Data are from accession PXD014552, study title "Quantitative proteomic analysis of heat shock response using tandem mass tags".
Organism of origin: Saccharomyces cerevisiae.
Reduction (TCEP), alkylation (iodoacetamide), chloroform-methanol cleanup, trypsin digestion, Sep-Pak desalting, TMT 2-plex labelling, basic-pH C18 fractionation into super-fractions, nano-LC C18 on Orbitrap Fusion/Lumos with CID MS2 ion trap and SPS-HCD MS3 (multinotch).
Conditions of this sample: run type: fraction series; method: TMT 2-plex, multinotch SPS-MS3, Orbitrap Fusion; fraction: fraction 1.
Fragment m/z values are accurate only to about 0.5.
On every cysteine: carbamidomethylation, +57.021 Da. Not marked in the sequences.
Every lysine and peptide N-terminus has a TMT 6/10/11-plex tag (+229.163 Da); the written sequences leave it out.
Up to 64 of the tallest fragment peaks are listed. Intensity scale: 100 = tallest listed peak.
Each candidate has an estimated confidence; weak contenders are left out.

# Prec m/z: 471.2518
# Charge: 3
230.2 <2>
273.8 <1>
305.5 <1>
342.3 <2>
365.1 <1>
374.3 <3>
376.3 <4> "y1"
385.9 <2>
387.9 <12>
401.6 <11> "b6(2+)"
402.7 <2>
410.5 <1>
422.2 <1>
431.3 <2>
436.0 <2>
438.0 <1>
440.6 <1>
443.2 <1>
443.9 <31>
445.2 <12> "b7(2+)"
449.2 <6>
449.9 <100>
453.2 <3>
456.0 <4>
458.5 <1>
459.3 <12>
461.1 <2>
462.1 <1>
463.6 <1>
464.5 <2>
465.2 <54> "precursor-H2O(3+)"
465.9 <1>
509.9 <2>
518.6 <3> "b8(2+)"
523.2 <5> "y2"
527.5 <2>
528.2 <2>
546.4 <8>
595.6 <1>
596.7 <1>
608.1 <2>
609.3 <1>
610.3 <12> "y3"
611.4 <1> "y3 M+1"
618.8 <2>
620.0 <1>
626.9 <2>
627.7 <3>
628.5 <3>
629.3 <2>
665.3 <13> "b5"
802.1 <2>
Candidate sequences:
  GSFSGHSM[Oxidation]K: confident, 98%
Mods: oxidation on M8
Monoisotopic mass: 1410.7331 Da
Precursor error: +0.3 ppm
Explained intensity: 33%
Protein: Transcriptional regulatory protein DOT6 (DOT6, P40059)
Residues: 422-430
Order not fixed by the main ion series: G1-G5